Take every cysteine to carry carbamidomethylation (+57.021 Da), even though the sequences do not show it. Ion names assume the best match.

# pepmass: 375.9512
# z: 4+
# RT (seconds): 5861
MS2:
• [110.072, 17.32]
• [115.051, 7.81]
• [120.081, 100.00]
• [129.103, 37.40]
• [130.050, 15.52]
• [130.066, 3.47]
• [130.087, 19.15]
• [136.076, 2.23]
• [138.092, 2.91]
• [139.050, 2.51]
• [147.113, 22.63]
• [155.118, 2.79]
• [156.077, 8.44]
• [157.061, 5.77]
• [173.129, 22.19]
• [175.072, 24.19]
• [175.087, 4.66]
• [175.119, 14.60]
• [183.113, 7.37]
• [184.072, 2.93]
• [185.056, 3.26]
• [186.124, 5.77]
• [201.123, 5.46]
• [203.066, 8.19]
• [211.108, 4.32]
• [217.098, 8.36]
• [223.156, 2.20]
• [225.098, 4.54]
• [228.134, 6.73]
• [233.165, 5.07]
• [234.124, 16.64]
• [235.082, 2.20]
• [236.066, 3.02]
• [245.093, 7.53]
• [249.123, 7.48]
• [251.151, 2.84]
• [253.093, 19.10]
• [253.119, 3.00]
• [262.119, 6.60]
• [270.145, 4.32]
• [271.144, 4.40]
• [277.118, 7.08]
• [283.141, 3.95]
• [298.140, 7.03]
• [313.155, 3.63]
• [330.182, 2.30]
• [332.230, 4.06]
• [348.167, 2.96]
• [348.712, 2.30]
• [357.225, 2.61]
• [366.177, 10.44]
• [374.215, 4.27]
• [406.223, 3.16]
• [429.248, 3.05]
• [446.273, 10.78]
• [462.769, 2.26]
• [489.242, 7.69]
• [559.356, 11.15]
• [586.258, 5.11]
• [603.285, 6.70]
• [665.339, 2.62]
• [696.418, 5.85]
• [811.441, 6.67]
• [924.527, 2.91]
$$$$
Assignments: y1 = 147.113; y3 = 332.230; y4 = 446.273; y5 = 559.356; y6 = 696.418; y6++ = 348.712; y7 = 811.441; y7++ = 406.223; y8 = 924.527; y8++ = 462.769; b2 = 203.066; y1-H2O = 129.103; y1-NH3 = 130.087; y4-NH3 = 429.248; b2-H2O = 185.056; b3-H2O = 298.140; a2 = 175.072; internal-SI-CO = 173.129; internal-SI-H2O = 183.113; internal-GK = 186.124; internal-SI = 201.123; internal-HI-CO = 223.156; internal-DH-CO = 225.098; internal-IN = 228.134; internal-NF-CO = 234.124; internal-HI = 251.151; internal-DH = 253.093; internal-NF = 262.119; internal-LDH = 366.177; immonium H = 110.072; immonium F = 120.081
Leading candidate: DSINFLDHINGKK (high, 99%)
Modifications: none | Chemical formula: C66H105N19O21 | Monoisotopic mass: 1499.7732 Da | Mass error: +1.6 ppm | Explained intensity: 70% | Organism: Homo sapiens | Neutral mass: 1499.776 Da | Order taken from the database: D1-S2, I3-F5, G11-K12

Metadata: The material is from Homo sapiens. Sample details: material: cell line; strain: OVCAR5. Protein cleavage by trypsin. Fragmentation method: HCD.